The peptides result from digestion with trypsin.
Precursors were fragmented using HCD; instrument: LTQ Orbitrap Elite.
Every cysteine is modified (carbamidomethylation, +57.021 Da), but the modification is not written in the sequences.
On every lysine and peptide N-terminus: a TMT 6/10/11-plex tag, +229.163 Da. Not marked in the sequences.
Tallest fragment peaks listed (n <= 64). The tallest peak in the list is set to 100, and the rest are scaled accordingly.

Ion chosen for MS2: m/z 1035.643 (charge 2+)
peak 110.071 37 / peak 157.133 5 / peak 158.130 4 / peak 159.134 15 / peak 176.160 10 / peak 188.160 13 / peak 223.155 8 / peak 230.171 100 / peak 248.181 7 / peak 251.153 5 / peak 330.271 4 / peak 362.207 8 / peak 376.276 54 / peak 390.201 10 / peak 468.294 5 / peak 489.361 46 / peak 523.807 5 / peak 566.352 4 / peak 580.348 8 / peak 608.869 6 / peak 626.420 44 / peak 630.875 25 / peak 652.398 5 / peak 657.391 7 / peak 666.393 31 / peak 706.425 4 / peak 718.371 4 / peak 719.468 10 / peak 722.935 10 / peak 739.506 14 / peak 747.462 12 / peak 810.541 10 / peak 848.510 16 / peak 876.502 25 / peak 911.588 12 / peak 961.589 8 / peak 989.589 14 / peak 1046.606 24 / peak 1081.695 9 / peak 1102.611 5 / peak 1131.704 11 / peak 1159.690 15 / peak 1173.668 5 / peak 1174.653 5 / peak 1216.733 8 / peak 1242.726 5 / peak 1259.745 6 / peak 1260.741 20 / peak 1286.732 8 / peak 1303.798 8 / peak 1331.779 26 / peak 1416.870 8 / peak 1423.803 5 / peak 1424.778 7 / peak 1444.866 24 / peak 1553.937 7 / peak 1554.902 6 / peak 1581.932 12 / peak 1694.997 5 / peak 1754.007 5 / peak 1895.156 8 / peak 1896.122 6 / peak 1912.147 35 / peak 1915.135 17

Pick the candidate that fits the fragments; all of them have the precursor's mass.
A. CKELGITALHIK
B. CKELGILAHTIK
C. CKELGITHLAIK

Answer: A
Tally of matched b and y ions: 22 for A, 13 for B and 16 for C.

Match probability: 99%
Interpreted peaks:
230.171	whole tag
376.276	y_1
489.361	y_2
626.420	y_3
110.071	imm(H)
666.393	b_8 2+
1331.779	b_8
630.875	b_7 2+
876.502	b_3
1046.606	b_5
1444.866	b_9
1260.741	b_7
848.510	a_3
1159.690	b_6
989.589	b_4
739.506	y_4
747.462	b_2
1581.932	b_10
911.588	y_6
1131.704	a_6
390.201	b_1
719.468	a_2
722.935	b_9 2+
810.541	y_5
1081.695	y_8
362.207	a_1
961.589	a_4
580.348	b_6 2+
1416.870	a_9
223.155	internal LH-CO
1553.937	a_10
657.391	b_8-H2O 2+
251.153	internal LH
1694.997	b_11
1242.726	b_7-H2O